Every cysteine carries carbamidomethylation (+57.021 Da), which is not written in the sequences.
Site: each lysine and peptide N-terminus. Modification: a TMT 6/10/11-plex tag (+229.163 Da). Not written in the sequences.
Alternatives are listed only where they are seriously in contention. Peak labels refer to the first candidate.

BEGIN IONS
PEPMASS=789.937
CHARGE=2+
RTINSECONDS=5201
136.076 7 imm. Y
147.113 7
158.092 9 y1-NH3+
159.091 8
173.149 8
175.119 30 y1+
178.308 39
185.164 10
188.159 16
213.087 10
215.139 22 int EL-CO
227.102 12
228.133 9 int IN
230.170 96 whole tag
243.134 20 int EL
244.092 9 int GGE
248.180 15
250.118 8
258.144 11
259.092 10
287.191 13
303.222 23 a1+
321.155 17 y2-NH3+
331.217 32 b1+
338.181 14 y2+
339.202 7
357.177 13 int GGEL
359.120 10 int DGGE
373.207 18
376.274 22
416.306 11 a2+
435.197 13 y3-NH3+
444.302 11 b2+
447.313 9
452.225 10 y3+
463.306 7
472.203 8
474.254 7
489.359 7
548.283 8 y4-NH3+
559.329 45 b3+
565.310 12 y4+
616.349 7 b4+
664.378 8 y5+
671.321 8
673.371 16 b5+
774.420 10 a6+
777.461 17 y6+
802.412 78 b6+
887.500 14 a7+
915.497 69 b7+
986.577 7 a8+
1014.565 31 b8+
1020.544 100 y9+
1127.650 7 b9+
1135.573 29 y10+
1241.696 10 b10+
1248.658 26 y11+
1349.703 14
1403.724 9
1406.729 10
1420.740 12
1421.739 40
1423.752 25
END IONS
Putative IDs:
* TLDGGELVINYR (99%)
Calculated monoisotopic mass: 1577.8616 Da | Intensity explained: 70% | Bonds covered: 11 of 11 | Source protein: Galactose mutarotase (Galm, Q8K157) | Residues: 151-162 | Measured neutral mass: 1577.859 Da | Stretches of unproven order: none

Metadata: The sample material stems from Mus musculus. Recorded for this sample: material: jejunal tissue. Enzyme: trypsin. Note that the data were acquired on Orbitrap Fusion Lumos with HCD fragmentation.